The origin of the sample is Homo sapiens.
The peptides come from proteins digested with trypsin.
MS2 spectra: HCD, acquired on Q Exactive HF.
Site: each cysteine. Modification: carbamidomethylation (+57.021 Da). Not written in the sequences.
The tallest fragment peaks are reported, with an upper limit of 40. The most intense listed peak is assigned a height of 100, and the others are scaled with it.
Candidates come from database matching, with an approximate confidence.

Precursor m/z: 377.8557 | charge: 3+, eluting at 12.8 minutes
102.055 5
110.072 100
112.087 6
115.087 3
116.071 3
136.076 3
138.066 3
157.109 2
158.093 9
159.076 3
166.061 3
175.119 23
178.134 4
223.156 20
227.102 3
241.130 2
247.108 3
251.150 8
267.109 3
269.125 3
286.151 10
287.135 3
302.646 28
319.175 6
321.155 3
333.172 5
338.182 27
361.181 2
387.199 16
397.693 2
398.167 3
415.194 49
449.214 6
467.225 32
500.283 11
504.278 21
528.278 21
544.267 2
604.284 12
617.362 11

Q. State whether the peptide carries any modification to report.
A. No reportable modification.

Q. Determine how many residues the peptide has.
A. Its length is 8 residues.

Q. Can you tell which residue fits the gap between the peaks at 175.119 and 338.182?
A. Taking the difference yields 163.063, in agreement with tyrosine (Y), residue mass 163.063.

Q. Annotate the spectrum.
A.
175.119 → y1
338.182 → y2
467.225 → y3
604.284 → y4
302.646 → y4 2+
286.151 → b2
415.194 → b3
528.278 → b4
333.172 → b5 2+
397.693 → b6 2+
157.109 → y1-H2O
158.093 → y1-NH3
321.155 → y2-NH3
449.214 → y3-H2O
269.125 → b2-NH3
398.167 → b3-NH3
387.199 → a3
500.283 → a4
223.156 → internal-IH-CO
251.150 → internal-IH
267.109 → internal-HE
102.055 → immonium E
110.072 → immonium H
112.087 → immonium R-NH3
136.076 → immonium Y

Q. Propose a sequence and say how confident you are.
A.
- REEIHEYR: 99%

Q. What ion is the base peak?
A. The m/z 110.072 peak is immonium H, meaning the immonium ion of histidine.

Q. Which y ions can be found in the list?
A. y1, y2, y3 and y4.